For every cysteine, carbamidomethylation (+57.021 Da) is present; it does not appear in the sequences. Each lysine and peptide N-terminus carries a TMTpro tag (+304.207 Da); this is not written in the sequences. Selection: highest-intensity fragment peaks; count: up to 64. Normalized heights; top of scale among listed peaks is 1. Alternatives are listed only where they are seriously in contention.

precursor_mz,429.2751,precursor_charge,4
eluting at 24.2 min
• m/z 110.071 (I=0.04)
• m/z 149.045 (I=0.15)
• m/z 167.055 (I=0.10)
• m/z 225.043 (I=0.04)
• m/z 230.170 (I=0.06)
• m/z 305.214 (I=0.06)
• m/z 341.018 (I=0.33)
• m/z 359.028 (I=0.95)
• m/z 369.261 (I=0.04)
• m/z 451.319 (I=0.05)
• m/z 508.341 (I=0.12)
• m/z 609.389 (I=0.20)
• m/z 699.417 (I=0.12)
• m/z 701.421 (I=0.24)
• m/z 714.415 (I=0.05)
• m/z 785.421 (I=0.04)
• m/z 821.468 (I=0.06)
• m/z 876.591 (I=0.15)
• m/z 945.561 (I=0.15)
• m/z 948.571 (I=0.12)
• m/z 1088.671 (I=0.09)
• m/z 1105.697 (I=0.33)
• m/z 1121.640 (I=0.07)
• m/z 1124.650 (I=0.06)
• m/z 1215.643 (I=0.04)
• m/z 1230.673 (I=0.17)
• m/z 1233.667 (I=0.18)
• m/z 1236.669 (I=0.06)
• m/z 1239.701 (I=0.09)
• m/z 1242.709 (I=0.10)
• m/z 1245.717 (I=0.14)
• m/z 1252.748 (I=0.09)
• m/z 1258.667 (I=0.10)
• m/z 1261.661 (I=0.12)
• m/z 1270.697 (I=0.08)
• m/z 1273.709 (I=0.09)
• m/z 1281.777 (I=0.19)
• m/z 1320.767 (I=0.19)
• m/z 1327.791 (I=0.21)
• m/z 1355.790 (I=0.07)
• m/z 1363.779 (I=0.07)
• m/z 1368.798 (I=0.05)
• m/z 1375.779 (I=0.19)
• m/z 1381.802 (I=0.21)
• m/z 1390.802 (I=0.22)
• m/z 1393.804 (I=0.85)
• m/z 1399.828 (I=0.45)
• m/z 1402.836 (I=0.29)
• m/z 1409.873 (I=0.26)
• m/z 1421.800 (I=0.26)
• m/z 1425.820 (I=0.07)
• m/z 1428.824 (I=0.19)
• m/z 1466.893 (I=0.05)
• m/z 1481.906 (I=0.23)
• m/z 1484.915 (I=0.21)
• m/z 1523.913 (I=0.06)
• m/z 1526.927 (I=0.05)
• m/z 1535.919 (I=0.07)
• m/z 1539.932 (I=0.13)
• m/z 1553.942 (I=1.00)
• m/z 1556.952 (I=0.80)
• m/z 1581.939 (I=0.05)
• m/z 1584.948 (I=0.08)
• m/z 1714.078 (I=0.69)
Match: KRPDTGK [90%]
Modified residues: only the fixed ones; Chemical formula: C57[13C]21H135N15[15N]6O20; Monoisotopic mass: 1713.0719 Da; Explained intensity: 15%; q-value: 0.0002; Protein match: AarF domain-containing protein kinase 1 (Adck1, A0A8I5Y874); Location: 318-324; Observed mass: 1713.071 Da; Stretches of unproven order: P3-D4
Interpreted peaks:
305.21  whole tag
369.26  b1^2
451.32  y1
508.34  y2
609.39  y3
821.47  y5
876.59  b2-17
1088.67  b4-17
1105.70  b4
1714.08  precursor

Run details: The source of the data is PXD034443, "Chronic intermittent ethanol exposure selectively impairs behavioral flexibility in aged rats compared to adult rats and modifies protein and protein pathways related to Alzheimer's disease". Species sampled: Rattus norvegicus. Sample details: material: hippocampus; time: aged (70 weeks old at start); tmt mix: ethanol gavage and water gavage rats; fraction: 16. Proteins were proteolysed with trypsin. Instrument: Q Exactive HF.